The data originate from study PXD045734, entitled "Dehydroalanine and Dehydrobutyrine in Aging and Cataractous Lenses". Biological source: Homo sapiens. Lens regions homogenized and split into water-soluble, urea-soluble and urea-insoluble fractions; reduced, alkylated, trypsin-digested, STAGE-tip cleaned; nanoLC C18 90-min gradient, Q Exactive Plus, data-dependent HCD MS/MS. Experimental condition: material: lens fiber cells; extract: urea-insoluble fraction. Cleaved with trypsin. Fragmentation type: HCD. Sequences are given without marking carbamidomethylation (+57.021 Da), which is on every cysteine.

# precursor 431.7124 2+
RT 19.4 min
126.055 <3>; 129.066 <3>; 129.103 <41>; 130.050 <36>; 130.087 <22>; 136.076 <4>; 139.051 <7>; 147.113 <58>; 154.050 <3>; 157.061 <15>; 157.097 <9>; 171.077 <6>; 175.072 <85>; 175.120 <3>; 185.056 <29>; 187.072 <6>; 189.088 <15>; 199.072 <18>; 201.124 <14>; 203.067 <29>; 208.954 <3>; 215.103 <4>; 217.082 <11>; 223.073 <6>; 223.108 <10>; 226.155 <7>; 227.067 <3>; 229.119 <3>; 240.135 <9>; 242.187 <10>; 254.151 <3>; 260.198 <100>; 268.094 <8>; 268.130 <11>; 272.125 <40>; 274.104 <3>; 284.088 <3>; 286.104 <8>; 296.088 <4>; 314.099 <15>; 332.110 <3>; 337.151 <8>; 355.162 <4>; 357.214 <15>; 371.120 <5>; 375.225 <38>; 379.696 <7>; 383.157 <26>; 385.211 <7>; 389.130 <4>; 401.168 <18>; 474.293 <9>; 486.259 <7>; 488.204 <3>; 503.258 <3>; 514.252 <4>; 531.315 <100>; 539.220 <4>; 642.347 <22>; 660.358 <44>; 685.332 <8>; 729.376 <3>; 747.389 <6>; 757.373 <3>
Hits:
- DSEGVDIK (0.99)
Modified residues: none; Intensity explained: 78%; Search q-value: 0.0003; Protein: Band 4.1-like protein 2 (EPB41L2, O43491); Position in protein: 413-420
Identified fragments: y1+ +K at 147.113; y2+ +I at 260.198; y3+ +D at 375.225; y4+ +V at 474.293; y5+ +G at 531.315; y6+ +E at 660.358; y7+ +S at 747.389; b2+ +DS at 203.067; b3+ +E at 332.110; b4+ +G at 389.130; b5+ +V at 488.204; y1-H2O+ at 129.103; y1-NH3+ at 130.087; y2-H2O+ at 242.187; y3-H2O+ at 357.214; y6-H2O+ at 642.347; y7-H2O+ at 729.376; b2-H2O+ at 185.056; b3-H2O+ at 314.099; b4-H2O+ at 371.120; a2+ at 175.072; int GV at 157.097; int EG at 187.072; int SE-CO at 189.088; int SE-H2O at 199.072; int DI-CO at 201.124; int VD at 215.103; int SE at 217.082; int DI at 229.119; int GVD at 272.125; int SEG at 274.104; int GVDI at 385.211; int EGVD at 401.168